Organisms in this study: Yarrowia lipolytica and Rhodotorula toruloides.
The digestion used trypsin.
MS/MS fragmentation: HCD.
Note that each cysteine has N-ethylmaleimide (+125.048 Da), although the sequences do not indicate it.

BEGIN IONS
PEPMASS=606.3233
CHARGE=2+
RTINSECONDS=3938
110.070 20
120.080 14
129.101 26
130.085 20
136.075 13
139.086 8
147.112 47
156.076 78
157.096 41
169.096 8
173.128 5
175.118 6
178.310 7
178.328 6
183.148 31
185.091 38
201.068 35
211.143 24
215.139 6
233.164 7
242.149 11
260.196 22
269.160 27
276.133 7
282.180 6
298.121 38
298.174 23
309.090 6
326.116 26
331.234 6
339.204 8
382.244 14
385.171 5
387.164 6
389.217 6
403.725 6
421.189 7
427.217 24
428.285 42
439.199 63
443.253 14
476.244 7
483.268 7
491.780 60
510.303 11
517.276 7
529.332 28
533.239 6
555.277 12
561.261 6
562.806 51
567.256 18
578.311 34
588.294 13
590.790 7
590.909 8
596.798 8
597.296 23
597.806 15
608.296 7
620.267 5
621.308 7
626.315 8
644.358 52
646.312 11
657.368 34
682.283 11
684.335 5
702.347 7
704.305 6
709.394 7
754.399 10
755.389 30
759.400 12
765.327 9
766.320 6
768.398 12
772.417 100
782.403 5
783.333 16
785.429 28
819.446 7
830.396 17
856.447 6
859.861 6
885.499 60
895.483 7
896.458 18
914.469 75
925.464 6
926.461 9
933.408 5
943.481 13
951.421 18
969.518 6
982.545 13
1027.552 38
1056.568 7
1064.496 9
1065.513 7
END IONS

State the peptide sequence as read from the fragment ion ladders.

Since the precursor at m/z 606.3233 has charge 2+, its neutral mass is 1210.632 Da.

y series | from C-terminus | start H2O + H+ (19.018):
y1 156.076: +137.058 = H
y2 269.160: +113.084 = L/I
y3 382.244: +113.084 = L/I
y4 510.303: +128.059 = Q
y5 657.368: +147.065 = F
y6 785.429: +128.061 = Q
y7 914.469: +129.040 = E
y8 1027.552: +113.083 = L/I
What remains between the final y ion and the whole peptide (MH+)? 184.09 = a gap, perhaps P + S

With a proton (1.007) as the starting point, the b ladder from the N-terminus reads:
b2 185.091: +184.084 = a gap, perhaps P + S
b3 298.174: +113.083 = L/I
b4 427.217: +129.043 = E
b5 555.277: +128.060 = Q
b6 702.347: +147.070 = F
b7 830.396: +128.049 = Q
b8 943.481: +113.085 = L/I
b9 1056.568: +113.087 = L/I
Remainder from the last b ion to MH+ minus water: 137.06 = H

Putting the steps together: [184.084 Da]LEQFQLLH. This is not a full sequence. L is written for L/I.

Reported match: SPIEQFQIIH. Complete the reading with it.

184.084 = SP (calculated 184.085)
Calculated mass 1210.635 Da; observed 1210.632 Da.

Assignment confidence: almost certain
Peak labels: y(1) = 156.076, y(7) = 914.469, y(9) 2+ = 562.806, a(2) = 157.096, y(8) = 1027.552, b(2) = 185.091, y(5) = 657.368, y(6) = 785.429, y(2) = 269.160, b(4) = 427.217, b(3) = 298.174, imm(H) = 110.070, y(7)-H2O = 896.458, b(7) = 830.396, prec-NH3 2+ = 597.806, imm(F) = 120.080, y(3) = 382.244, b(8) = 943.481, b(5) = 555.277, y(6)-NH3 = 768.398, y(4) = 510.303, b(8)-NH3 = 926.461, b(9) = 1056.568, QFQI internal = 517.276, b(6) = 702.347, FQI internal = 389.217, b(8)-H2O = 925.464, b(6)-H2O = 684.335